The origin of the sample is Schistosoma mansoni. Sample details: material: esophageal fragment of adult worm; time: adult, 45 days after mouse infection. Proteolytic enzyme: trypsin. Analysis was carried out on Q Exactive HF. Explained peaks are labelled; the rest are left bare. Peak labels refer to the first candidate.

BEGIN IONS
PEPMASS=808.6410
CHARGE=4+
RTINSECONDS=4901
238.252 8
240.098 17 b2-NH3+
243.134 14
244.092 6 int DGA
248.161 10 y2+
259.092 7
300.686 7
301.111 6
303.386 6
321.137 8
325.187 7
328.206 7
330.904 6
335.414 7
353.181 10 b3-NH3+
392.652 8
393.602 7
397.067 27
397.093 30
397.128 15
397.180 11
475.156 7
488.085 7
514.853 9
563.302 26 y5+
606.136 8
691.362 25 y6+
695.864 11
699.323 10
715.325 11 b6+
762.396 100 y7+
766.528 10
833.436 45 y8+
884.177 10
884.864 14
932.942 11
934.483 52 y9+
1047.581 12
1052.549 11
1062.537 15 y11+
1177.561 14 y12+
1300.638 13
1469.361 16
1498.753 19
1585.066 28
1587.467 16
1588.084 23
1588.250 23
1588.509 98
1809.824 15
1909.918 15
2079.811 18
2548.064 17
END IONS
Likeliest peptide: QQLESELEEVVDRLEEQDGATAAQSDLTK
Certainty: 0.90
Competing matches: -
Modified residues: none
Formula: C133H219N37O56
Mass error: -2.4 ppm
Share of listed intensity explained: 36%
Bonds covered: 9 of 28
Precursor neutral mass: 3230.535 Da